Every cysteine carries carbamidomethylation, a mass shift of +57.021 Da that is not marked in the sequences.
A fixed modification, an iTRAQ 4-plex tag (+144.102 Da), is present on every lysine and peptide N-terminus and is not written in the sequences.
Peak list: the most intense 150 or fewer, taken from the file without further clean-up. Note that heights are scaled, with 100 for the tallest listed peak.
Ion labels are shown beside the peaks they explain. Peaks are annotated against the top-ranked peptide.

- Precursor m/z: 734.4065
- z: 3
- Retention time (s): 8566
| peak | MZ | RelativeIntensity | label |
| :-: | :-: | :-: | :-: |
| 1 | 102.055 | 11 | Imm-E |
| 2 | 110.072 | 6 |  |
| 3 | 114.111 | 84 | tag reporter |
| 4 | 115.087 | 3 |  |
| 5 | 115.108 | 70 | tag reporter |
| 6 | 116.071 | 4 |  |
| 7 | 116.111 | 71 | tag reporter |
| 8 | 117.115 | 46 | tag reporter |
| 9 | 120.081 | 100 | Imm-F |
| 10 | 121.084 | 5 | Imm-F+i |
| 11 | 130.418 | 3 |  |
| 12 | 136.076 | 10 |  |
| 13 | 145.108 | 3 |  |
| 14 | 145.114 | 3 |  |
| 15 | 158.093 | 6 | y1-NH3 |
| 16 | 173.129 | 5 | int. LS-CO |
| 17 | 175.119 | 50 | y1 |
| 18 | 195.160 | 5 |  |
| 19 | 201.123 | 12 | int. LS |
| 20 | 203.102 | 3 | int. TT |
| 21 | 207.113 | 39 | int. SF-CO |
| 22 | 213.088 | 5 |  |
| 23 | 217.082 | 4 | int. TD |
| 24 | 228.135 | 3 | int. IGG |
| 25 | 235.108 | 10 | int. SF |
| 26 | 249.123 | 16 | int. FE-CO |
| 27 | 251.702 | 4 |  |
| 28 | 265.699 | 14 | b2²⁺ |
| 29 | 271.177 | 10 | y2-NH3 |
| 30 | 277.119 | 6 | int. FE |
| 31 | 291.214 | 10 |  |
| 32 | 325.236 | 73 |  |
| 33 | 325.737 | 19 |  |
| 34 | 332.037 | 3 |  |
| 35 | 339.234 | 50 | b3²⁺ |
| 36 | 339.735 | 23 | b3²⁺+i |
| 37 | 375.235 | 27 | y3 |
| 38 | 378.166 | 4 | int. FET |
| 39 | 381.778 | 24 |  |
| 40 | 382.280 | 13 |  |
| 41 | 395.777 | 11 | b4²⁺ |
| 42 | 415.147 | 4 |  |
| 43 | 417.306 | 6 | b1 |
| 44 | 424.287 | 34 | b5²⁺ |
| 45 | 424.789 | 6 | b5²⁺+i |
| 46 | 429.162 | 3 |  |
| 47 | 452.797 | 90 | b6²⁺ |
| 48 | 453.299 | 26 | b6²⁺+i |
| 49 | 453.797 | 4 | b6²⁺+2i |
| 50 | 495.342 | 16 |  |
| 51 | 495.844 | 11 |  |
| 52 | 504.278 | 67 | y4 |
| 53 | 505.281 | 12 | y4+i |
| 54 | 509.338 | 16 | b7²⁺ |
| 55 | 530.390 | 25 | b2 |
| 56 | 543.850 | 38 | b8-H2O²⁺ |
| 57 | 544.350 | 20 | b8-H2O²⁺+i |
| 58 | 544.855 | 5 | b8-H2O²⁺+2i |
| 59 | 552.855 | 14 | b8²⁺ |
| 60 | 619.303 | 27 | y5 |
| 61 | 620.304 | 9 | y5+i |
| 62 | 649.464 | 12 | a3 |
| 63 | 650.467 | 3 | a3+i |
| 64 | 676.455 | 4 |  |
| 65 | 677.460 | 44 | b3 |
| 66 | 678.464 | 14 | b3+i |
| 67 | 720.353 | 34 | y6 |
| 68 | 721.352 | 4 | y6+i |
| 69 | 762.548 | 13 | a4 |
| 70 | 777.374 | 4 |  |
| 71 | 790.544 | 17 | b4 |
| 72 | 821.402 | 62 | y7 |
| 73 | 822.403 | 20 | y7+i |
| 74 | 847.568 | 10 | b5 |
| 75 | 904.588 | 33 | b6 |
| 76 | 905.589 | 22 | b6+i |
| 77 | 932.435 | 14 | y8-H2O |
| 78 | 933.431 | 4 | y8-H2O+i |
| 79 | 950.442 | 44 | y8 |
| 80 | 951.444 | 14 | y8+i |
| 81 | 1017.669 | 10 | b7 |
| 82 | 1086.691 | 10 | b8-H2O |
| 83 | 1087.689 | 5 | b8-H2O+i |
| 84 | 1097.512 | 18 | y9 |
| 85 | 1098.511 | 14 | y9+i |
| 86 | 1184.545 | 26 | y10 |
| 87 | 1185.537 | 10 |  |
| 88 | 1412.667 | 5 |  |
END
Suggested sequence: KLFIGGLSFETTDESLR (confidence 99%)
Modified residues: only the fixed ones
Calculated monoisotopic mass: 2200.1983 Da
Error: -0.3 ppm
Intensity explained: 86%
Cleavages seen: 15 of 16
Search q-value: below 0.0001
Protein match: Heterogeneous nuclear ribonucleoprotein A1 (Hnrnpa1, P49312)
Location: 15-31
Organism: Mus musculus
Measured neutral mass: 2200.198 Da
Residues the ladder does not order: S15-L16

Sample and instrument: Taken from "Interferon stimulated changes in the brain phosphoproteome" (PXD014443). The biological source of the sample is Mus musculus. The sample: material: primary astrocytes; extract: singly phosphorylated peptides; fraction: 2. The protein sample was treated with trypsin for digestion. The instrument used was Q Exactive.